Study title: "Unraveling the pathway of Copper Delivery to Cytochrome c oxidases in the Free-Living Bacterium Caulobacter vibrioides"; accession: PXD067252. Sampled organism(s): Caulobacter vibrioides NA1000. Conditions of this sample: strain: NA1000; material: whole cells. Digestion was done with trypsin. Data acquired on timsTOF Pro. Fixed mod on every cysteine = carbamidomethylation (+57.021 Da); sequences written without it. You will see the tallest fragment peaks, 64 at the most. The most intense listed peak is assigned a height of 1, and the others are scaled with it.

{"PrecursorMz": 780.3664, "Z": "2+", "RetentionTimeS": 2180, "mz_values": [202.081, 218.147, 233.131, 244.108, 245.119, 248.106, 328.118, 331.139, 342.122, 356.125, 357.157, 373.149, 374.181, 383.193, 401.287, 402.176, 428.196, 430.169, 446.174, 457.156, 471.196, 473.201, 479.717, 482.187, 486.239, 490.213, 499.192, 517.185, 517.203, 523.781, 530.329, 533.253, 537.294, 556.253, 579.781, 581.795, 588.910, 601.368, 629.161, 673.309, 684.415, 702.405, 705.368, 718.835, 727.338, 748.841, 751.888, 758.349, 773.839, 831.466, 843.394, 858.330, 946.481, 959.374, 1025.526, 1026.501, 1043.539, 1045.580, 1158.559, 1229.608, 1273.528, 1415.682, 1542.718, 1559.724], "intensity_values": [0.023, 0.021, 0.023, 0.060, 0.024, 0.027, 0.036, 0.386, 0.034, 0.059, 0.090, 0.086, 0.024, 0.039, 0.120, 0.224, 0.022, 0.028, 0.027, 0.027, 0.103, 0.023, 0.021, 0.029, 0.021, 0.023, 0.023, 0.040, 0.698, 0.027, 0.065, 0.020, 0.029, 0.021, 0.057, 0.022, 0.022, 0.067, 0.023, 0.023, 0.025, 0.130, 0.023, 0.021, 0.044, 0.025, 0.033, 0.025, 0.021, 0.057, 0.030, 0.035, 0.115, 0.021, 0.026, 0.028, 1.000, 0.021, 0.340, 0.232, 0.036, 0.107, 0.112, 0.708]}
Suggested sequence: SGWADPDETAEIIR (confidence 0.99)
Molecular formula: C67H102N18O25
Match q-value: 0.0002
From protein: Inorganic pyrophosphatase (ppa, Q9AC20)
Taxon: Caulobacter vibrioides
Neutral mass: 1558.718 Da
Peptide ends: one end was not made by the enzyme
Residues the ladder does not order: S1-G2, I12-R14
Peaks accounted for: {"internal GW": 244.108, "b3": 331.139, "internal WAD": 373.149, "a4": 374.181, "y3": 401.287, "b4": 402.176, "internal GWAD": 430.169, "internal DPDE": 457.156, "b5-H2O": 499.192, "b5": 517.203, "y4": 530.329, "y10^2+": 579.781, "y5": 601.368, "y6-H2O": 684.415, "y6": 702.405, "y7": 831.466, "b8": 858.330, "y8": 946.481, "b9": 959.374, "y9-H2O": 1025.526, "y9-NH3": 1026.501, "y9": 1043.539, "y10": 1158.559, "y11": 1229.608, "y12": 1415.682, "prec": 1559.724}